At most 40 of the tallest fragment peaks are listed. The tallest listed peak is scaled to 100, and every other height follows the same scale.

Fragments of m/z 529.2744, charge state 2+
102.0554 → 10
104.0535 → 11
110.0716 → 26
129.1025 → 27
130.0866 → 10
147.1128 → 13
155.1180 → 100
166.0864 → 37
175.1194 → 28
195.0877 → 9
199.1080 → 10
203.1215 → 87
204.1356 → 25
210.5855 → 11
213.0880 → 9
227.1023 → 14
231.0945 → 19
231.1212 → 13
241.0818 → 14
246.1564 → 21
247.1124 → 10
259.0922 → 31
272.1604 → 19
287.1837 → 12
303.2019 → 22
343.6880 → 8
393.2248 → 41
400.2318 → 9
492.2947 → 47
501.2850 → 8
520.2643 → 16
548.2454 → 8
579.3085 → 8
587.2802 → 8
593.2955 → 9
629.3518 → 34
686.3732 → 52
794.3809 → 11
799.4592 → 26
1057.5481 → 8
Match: EELGHVFAR, confident
Modified residues: none
Elemental formula: C47H72N14O14
Mass error: -0.9 ppm
Intensity explained: 47%
From protein: Galactose-1-phosphate uridylyltransferase (galT, P39575)
Observed mass: 1056.534 Da
Peaks accounted for: {"y_1": 175.1194, "y_2": 246.1564, "y_3": 393.2248, "y_4": 492.2947, "y_5": 629.3518, "y_6": 686.3732, "y_6^2": 343.6880, "y_7": 799.4592, "y_7^2": 400.2318, "b_2": 259.0922, "b_2-H2O": 241.0818, "b_5-H2O": 548.2454, "b_7-H2O": 794.3809, "a_1": 102.0554, "a_2": 231.0945, "parent-H2O^2": 520.2643, "parent": 1057.5481, "int(GH)": 195.0877, "Imm-H": 110.0716}

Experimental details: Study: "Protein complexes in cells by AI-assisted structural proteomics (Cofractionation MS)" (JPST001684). The sample derives from Bacillus subtilis subsp. subtilis str. 168. The sample: strain: 168. Peptides were produced with trypsin as the protease. Spectra were acquired on Q Exactive.